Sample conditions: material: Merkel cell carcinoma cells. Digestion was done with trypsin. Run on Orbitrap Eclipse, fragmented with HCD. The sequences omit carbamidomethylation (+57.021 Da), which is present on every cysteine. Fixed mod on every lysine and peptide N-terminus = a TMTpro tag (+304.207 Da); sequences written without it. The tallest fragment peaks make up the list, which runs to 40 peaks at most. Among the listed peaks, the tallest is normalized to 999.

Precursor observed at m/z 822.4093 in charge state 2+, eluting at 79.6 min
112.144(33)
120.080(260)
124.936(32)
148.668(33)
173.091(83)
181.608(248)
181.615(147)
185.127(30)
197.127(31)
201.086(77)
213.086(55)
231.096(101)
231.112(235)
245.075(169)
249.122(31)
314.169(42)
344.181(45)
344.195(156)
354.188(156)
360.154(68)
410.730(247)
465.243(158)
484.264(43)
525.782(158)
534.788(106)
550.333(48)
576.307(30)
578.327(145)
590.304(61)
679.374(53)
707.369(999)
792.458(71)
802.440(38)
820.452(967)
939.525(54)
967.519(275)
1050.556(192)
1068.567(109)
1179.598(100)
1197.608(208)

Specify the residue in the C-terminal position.
Aspartate (D)

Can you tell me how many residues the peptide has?
The peptide has 11 residues.

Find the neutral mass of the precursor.
Result 1642.804 Da; calc: (m/z − 1.00728) × 2.

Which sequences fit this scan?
{"CLELFTELAED": "99%"}

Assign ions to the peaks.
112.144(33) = ?
120.080(260) = imm F
124.936(32) = ?
148.668(33) = ?
173.091(83) = int. AE-CO
181.608(248) = ?
181.615(147) = ?
185.127(30) = int. LA
197.127(31) = ?
201.086(77) = int. AE
213.086(55) = int. TE-H2O
231.096(101) = int. TE
231.112(235) = int. FT-H2O
245.075(169) = y2-H2O
249.122(31) = int. FT
314.169(42) = int. ELA
344.181(45) = int. TEL
344.195(156) = ?
354.188(156) = ?
360.154(68) = ?
410.730(247) = ?
465.243(158) = b1
484.264(43) = ?
525.782(158) = ?
534.788(106) = ?
550.333(48) = a2
576.307(30) = ?
578.327(145) = b2
590.304(61) = ?
679.374(53) = a3
707.369(999) = b3
792.458(71) = a4
802.440(38) = b4-H2O
820.452(967) = b4
939.525(54) = a5
967.519(275) = b5
1050.556(192) = b6-H2O
1068.567(109) = b6
1179.598(100) = ?
1197.608(208) = b7

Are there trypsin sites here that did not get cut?
It has none.